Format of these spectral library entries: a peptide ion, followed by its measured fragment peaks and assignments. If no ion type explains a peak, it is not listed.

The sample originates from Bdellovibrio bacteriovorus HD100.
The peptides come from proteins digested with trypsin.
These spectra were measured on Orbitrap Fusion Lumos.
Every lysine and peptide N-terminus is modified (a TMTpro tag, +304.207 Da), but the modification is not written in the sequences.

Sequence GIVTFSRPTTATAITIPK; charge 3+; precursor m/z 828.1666
274.689 4 y(2)^2
305.214 9 intact tag
362.236 5 b(1)
451.320 16 y(1)
475.318 8 b(2)
533.320 8 b(7)^2
548.371 100 y(2)
574.386 6 b(3)
661.455 9 y(3)
675.434 4 b(4)
762.505 6 y(4)
768.939 7 b(12)^2
804.453 23 b(13)^2
860.995 26 b(14)^2
902.513 26 b(15)-H2O^2
911.519 44 b(15)^2
946.047 4 y(15)-H2O^2
959.058 17 b(16)-H2O^2
968.066 16 b(16)^2
1004.594 5 y(16)^2
1048.601 6 b(7)-NH3
1692.991 3 a(14)
1720.997 6 b(14)
1822.042 6 b(15)
1907.126 23 a(16)
1935.110 19 b(16)
Estimated confidence: very high, 99%

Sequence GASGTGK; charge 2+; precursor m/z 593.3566
305.215 78 intact tag
362.237 75 b(1)
405.280 27 a(2)
433.273 95 b(2)
451.320 64 y(1)
492.311 15 a(3)
508.342 99 y(2)
520.305 72 b(3)
577.327 53 b(4)
584.352 58 precursor-H2O^2
609.390 51 y(3)
650.378 31 a(5)
666.413 100 y(4)
678.374 95 b(5)
735.395 61 b(6)
753.436 95 y(5)
824.480 59 y(6)
Estimated confidence: very high, 99%

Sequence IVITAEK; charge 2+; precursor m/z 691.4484
305.214 38 intact tag
390.303 39 a(1)
418.298 100 b(1)
451.319 51 y(1)
489.372 5 a(2)
517.366 81 b(2)
580.363 26 y(2)
602.458 5 a(3)
630.451 57 b(3)
651.398 39 y(3)
682.445 9 precursor-H2O^2
713.487 6 b(4)-H2O
731.499 33 b(4)
734.437 5 y(4)-H2O
752.447 60 y(4)
784.525 11 b(5)-H2O
802.542 15 b(5)
847.528 4 y(5)-H2O
865.531 46 y(5)
931.575 24 b(6)
964.598 58 y(6)
Estimated confidence: very high, 99%